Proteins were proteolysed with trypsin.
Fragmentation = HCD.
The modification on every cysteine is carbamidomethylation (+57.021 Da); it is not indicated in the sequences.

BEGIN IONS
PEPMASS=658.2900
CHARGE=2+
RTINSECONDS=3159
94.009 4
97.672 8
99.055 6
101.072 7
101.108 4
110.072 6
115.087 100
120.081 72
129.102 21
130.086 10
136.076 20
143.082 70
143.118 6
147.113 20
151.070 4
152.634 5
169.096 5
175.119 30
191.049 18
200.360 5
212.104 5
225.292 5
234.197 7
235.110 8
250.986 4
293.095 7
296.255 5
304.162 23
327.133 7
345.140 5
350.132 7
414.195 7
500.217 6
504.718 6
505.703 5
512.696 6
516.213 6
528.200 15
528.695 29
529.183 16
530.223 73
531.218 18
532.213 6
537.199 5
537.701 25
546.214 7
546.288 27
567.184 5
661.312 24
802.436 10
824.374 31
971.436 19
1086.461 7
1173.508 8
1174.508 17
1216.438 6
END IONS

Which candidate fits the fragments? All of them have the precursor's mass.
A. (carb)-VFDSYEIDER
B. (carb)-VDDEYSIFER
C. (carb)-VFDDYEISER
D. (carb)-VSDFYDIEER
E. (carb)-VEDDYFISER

The answer is (carb)-VSDFYDIEER, option D.

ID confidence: 90%
Peaks accounted for:
mz,ion
115.087,a1
120.081,immonium F
136.076,immonium Y
143.082,b1
175.119,y1
212.104,b2-H2O
304.162,y2
327.133,b3-H2O
345.140,b3
350.132,SDF internal
546.288,y4
661.312,y5
824.374,y6
971.436,y7
1086.461,y8
1173.508,y9